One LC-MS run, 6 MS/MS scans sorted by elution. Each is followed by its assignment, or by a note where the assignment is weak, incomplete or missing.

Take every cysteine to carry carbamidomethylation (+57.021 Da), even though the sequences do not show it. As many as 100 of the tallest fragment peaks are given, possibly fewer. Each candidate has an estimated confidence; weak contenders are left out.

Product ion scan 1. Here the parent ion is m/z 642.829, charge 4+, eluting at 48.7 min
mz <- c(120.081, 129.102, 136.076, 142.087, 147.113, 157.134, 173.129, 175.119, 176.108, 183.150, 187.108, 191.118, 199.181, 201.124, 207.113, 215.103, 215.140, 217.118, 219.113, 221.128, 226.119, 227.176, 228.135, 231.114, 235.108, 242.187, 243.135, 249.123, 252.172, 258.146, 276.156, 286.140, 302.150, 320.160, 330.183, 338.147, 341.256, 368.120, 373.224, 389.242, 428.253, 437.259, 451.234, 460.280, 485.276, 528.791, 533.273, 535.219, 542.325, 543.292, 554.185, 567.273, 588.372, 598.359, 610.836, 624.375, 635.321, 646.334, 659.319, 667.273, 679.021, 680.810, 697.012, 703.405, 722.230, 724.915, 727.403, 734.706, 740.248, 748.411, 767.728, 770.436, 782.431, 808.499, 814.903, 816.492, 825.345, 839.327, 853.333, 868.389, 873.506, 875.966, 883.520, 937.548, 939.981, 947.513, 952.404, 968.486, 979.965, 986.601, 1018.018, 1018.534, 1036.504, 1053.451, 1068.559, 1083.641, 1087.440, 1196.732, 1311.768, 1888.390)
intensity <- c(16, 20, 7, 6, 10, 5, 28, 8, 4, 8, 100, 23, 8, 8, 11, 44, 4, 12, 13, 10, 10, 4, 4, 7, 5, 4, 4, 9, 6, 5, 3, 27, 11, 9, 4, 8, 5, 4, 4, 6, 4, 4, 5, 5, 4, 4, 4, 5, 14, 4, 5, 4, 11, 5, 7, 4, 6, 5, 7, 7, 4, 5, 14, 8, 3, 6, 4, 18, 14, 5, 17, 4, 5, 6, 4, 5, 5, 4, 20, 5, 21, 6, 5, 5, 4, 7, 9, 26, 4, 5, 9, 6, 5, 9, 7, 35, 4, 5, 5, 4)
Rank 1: DVAFTVGEGEDHDIPIGIDKALEK
Match probability: 0.99
Could also be: none close
Calculated monoisotopic mass: 2567.2755 Da
Backbone bonds with an ion: 20 of 23
Measured neutral mass: 2567.287 Da
Annotation: 187.108 (a2); 215.103 (b2); 1083.641 (y10); 173.129 (internal TV-CO); 286.140 (b3); 968.486 (y18^2+); 191.118 (internal AF-CO); 873.506 (y8); 129.102 (y1-H2O); 120.081 (immonium F); 542.325 (y10^2+); 219.113 (internal AF); 302.150 (internal AFT-H2O); 588.372 (y5); 147.113 (y1); 221.128 (internal FT-CO); 1018.018 (y19^2+); 249.123 (internal FT); 320.160 (internal AFT); 201.124 (internal TV); 703.405 (y6); 231.114 (internal FT-H2O); 1068.559 (y20^2+); 389.242 (y3); 724.915 (y13^2+); 816.492 (y7); 460.280 (y4); 986.601 (y9); 258.146 (a3); 1196.732 (y11); 782.431 (y14^2+); 1311.768 (y12); 485.276 (y9-NH3^2+); 939.981 (y17^2+); 624.375 (internal PIGIDK); 215.140 (internal LE-CO); 368.120 (internal DHD); 428.253 (y8-H2O^2+); 437.259 (y8^2+); 679.021 (y19^3+); 243.135 (internal LE); 276.156 (y2)

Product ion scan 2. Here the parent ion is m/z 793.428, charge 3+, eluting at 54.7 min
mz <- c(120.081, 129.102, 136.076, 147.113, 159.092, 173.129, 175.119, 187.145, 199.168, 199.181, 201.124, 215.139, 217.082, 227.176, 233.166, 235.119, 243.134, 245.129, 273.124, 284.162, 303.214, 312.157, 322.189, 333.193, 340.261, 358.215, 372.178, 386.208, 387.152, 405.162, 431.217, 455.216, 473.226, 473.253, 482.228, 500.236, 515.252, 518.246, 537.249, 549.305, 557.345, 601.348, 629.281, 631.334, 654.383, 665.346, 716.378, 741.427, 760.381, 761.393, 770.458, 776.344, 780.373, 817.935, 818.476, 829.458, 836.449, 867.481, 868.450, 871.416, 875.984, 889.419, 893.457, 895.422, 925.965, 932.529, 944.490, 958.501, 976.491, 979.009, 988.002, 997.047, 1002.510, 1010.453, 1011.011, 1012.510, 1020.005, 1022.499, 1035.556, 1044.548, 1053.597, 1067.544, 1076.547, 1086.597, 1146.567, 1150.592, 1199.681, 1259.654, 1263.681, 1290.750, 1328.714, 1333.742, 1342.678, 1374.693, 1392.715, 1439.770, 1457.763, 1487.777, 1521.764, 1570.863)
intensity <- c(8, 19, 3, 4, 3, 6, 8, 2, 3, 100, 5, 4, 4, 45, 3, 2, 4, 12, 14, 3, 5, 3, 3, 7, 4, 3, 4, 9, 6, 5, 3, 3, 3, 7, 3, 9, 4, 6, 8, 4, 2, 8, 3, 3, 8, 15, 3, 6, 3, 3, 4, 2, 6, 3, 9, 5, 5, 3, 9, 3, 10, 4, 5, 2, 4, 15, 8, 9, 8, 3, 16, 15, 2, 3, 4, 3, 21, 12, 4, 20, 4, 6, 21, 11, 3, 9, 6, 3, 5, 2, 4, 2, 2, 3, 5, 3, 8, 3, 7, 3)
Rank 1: LILSTDTLEELKEIDKGM(ox)WK
Match probability: 0.99
Could also be: none close
Calculated monoisotopic mass: 2377.2451 Da
Backbone bonds with an ion: 17 of 19
Measured neutral mass: 2377.262 Da
Annotation: 199.181 (a2); 227.176 (b2); 1076.547 (y18^2+); 1020.005 (y17^2+); 1044.548 (y18-CH4SO^2+); 129.102 (y1-H2O); 988.002 (y17-CH4SO^2+); 665.346 (y5); 1022.499 (y8); 1086.597 (y9-CH4SO); 1150.592 (y9); 958.501 (y8-CH4SO); 868.450 (y14^2+); 944.490 (y16-CH4SO^2+); 976.491 (y16^2+); 601.348 (y5-CH4SO); 537.249 (y4); 1457.763 (y12-CH4SO); 473.253 (y4-CH4SO); 333.193 (y2); 1521.764 (y12); 780.373 (y6); 173.129 (internal LS-CO); 1067.544 (y18-H2O^2+); 1199.681 (y10-CH4SO); 1263.681 (y10); 1392.715 (y11); 836.449 (y14-CH4SO^2+); 405.162 (internal STDT); 893.457 (y7); 201.124 (internal LS); 829.458 (y7-CH4SO); 243.134 (internal LE); 925.965 (y15^2+); 215.139 (internal TL); 217.082 (internal TD); 147.113 (y1); 372.178 (internal LEE); 340.261 (b3); 761.393 (y12^2+); 817.935 (y13^2+); 473.226 (internal TLEE); 431.217 (internal TDTL); 716.378 (y6-CH4SO); 159.092 (immonium W); 187.145 (internal TL-CO)

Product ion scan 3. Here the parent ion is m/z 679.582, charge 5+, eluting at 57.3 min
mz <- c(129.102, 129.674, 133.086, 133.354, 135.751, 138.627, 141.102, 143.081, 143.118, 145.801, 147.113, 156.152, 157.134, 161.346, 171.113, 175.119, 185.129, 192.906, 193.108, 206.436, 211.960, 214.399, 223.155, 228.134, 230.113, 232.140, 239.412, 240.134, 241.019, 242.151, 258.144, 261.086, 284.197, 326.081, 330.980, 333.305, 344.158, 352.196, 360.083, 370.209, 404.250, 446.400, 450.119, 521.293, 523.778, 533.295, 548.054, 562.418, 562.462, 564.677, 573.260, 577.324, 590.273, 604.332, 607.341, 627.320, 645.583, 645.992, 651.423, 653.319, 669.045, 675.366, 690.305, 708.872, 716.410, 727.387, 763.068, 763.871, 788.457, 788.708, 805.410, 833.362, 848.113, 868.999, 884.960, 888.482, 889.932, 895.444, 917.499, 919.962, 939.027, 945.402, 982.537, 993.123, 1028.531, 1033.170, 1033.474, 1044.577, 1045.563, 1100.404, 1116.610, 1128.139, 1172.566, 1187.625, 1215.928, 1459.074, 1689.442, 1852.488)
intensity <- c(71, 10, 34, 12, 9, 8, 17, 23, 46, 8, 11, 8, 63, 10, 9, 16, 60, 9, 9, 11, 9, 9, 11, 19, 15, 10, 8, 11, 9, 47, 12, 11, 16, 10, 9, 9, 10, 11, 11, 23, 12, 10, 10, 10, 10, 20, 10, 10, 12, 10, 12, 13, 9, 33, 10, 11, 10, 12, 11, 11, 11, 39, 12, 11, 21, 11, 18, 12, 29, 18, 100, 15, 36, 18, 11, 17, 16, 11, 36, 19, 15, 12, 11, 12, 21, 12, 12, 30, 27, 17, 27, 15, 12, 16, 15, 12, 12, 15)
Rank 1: IAVLQKTELENKLQQQLTQAAQELAAEKEK
Match probability: 0.90
Could also be: none close
Calculated monoisotopic mass: 3392.8515 Da
Backbone bonds with an ion: 14 of 29
Measured neutral mass: 3392.874 Da
Annotation: 129.102 (y1-H2O); 157.134 (a2); 185.129 (b2); 675.366 (y6); 917.499 (y8); 604.332 (y5); 788.457 (y7); 1045.563 (y9); 1116.610 (y10); 370.209 (internal LQQ); 1028.531 (y9-NH3); 533.295 (y4); 868.999 (b15^2+); 1187.625 (y11); 284.197 (b3); 258.144 (y2-H2O); 404.250 (y3); 147.113 (y1); 884.960 (y16-NH3^2+); 708.872 (y13^2+)

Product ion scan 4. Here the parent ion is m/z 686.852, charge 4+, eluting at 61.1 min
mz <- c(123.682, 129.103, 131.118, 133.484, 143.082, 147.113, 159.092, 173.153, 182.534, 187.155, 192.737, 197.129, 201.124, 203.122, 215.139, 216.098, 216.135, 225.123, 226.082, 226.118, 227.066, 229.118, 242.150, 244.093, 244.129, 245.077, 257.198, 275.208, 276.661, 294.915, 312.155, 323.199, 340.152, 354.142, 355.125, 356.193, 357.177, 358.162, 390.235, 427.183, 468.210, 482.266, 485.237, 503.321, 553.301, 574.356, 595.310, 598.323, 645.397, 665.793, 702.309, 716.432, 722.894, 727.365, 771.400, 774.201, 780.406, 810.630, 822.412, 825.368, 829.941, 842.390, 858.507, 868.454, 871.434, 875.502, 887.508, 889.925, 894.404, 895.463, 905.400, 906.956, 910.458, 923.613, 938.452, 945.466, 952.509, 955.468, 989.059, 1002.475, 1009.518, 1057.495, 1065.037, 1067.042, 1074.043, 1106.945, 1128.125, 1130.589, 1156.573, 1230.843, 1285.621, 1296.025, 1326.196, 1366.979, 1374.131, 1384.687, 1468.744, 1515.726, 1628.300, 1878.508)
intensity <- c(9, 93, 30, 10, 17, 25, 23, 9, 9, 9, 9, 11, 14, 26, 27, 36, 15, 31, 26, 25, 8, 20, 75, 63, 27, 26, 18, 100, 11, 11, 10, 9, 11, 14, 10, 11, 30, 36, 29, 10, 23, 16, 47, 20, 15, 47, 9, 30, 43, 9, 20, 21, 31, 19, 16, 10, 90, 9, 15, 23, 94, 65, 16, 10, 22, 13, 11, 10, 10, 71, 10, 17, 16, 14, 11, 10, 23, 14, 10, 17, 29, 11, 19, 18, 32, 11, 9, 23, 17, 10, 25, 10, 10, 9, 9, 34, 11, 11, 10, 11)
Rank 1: LQNEIEDLMVDVERSN(deam)AAAAALDKK
Match probability: 0.99
Could also be: none close
Calculated monoisotopic mass: 2743.3698 Da
Backbone bonds with an ion: 18 of 24
Measured neutral mass: 2743.379 Da
Annotation: 275.208 (y2); 829.941 (y16^2+); 129.103 (y1-H2O); 780.406 (y15^2+); 242.150 (b2); 895.463 (y17^2+); 842.390 (b7); 244.093 (internal NE); 574.356 (y5); 485.237 (b4); 645.397 (y6); 216.098 (internal NE-CO); 358.162 (internal IED); 1074.043 (y20^2+); 225.123 (b2-NH3); 722.894 (y14^2+); 357.177 (internal NEI); 598.323 (b5); 390.235 (y3); 1009.518 (y19^2+); 244.129 (internal DK); 226.082 (internal NE-H2O); 245.077 (internal ED); 147.113 (y1); 1130.589 (y21^2+); 825.368 (b7-NH3); 468.210 (b4-NH3); 716.432 (y7); 503.321 (y4); 229.118 (internal DL); 1065.037 (y20-H2O^2+); 727.365 (b6); 257.198 (y2-H2O); 143.082 (internal AA); 771.400 (y15-H2O^2+); 482.266 (y14^3+); 858.507 (y9); 216.135 (internal DK-CO); 955.468 (b8); 201.124 (internal DL-CO); 356.193 (b3); 938.452 (b8-NH3); 340.152 (internal IED-H2O); 323.199 (y6^2+); 227.066 (internal ED-H2O)

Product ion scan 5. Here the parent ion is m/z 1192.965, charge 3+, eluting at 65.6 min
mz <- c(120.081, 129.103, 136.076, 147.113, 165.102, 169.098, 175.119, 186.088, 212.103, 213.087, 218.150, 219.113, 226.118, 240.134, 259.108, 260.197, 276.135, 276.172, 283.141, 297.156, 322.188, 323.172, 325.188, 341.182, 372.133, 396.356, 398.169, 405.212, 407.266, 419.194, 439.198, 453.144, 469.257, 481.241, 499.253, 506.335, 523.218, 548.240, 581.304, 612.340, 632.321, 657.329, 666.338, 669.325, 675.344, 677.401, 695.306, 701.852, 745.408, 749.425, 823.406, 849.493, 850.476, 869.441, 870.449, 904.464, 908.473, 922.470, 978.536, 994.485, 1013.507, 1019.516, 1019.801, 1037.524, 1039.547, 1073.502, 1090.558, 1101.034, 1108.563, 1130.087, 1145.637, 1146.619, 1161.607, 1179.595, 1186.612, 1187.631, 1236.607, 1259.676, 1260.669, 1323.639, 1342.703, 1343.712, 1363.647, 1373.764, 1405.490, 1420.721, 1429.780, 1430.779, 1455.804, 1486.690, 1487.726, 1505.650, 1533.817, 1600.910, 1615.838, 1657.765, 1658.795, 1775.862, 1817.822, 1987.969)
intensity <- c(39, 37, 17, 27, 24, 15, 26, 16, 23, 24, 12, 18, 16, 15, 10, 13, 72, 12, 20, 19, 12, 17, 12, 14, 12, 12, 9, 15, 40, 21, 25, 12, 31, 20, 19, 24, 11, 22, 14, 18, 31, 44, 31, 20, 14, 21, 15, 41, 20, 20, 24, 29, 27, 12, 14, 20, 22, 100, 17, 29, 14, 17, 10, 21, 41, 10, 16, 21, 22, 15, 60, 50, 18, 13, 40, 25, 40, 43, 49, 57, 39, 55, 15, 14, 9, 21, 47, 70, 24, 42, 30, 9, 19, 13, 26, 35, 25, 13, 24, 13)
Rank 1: FAAEEFKVPAATSAIITNDGIGINPAQ(deam)TAGNVFLK
Match probability: 0.40
Could also be: FAAEEFKVPAATSAIITNDGIGINPAQTAGN(deam)VFLK [0.35]; FAAEEFKVPAATSAIITNDGIGINPAQTAGNVFLK picked at isotope +1 [0.15]; FAAEEFKVPAATSAIITNDGIGIN(deam)PAQTAGNVFLK [0.05]
Measured neutral mass: 3575.873 Da
Annotation under the best match: 922.470 (b8); 1430.779 (y14); 1146.619 (y11); 1260.669 (y12); 701.852 (b14-H2O^2+); 407.266 (y3); 120.081 (immonium F); 129.103 (y1-H2O); 666.338 (b13-H2O^2+); 849.493 (y8); 147.113 (y1); 823.406 (b7); 506.335 (y4); 548.240 (b5); 419.194 (b4); 677.401 (y6); 1420.721 (b14); 904.464 (b8-H2O); 283.141 (internal NPA); 499.253 (internal PAATSA); 1533.817 (b15); 219.113 (b2); 1161.607 (b11); 978.536 (y9); 1019.516 (b9); 1090.558 (b10); 405.212 (internal EFK); 695.306 (b6); 240.134 (internal PAA); 1373.764 (y13); 341.182 (internal PAAT); 581.304 (b11^2+); 675.344 (b13^2+); 260.197 (y2); 325.188 (internal INP)

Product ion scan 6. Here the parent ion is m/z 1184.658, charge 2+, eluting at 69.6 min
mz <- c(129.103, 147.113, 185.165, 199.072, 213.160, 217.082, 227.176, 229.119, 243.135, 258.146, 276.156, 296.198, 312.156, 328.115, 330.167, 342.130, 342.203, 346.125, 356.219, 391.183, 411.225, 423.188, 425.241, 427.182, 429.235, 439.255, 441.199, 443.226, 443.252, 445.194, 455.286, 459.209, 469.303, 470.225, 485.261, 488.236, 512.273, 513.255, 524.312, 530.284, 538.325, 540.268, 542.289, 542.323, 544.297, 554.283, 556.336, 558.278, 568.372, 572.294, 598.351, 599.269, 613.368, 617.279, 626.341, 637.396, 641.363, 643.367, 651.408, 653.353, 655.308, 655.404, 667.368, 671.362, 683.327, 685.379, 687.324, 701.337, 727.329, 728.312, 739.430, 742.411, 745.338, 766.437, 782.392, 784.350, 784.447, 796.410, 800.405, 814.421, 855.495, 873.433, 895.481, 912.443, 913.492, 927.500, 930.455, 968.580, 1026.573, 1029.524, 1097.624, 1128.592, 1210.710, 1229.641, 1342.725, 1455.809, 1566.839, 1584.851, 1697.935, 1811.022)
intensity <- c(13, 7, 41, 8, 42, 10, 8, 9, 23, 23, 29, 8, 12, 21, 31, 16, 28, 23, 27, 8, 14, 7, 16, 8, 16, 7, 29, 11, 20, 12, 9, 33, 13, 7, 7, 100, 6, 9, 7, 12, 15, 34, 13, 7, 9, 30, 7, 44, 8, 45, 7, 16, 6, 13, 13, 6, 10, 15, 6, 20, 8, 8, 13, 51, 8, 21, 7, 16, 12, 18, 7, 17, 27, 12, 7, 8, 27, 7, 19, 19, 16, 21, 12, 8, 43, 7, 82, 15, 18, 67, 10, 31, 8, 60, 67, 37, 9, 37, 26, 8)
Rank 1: LVESELLEILTVVGKQEPDEK
Match probability: 0.99
Could also be: none close
Calculated monoisotopic mass: 2367.2785 Da
Backbone bonds with an ion: 19 of 20
Measured neutral mass: 2367.301 Da
Annotation: 488.236 (y4); 930.455 (y8); 1342.725 (y12); 1029.524 (y9); 1229.641 (y11); 671.362 (b6); 558.278 (b5); 913.492 (b8); 213.160 (b2); 185.165 (a2); 1455.809 (y13); 1584.851 (y14); 540.268 (b5-H2O); 459.209 (internal ESEL); 330.167 (internal SEL); 1128.592 (y10); 276.156 (y2); 342.203 (b3); 745.338 (y6); 356.219 (internal ELL); 784.447 (b7); 1697.935 (y15); 243.135 (internal EL); 346.125 (internal ESE); 258.146 (y2-H2O); 873.433 (y7); 328.115 (internal ESE-H2O); 653.353 (b6-H2O); 443.252 (internal SELL); 728.312 (y6-NH3); 1026.573 (b9); 599.269 (y5-H2O); 342.130 (internal EPD); 429.235 (b4); 643.367 (a6); 411.225 (b4-H2O); 617.279 (y5); 129.103 (y1-H2O); 469.303 (internal LLEI); 312.156 (internal SEL-H2O); 727.329 (y6-H2O); 766.437 (b7-H2O); 445.194 (internal VESE); 530.284 (a5); 895.481 (b8-H2O); 443.226 (internal GKQE); 217.082 (internal ES); 1566.839 (y14-H2O); 229.119 (internal VE); 227.176 (internal LL); 912.443 (y8-H2O); 391.183 (y3); 199.072 (internal ES-H2O); 1811.022 (y16); 470.225 (y4-H2O); 485.261 (internal ELLE); 147.113 (y1)

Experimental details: The sample was prepared from Homo sapiens. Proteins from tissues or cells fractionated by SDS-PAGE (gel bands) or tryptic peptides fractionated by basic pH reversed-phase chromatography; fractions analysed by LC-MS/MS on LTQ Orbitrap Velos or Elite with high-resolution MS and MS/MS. The sample: clinical group: histologically normal; time: fetal; material: heart; extract: basic reversed-phase peptide fractionation; method: basic reversed-phase fractionation, LTQ Orbitrap Elite; fraction: 20. The sample was digested using trypsin. Fragmentation type: HCD.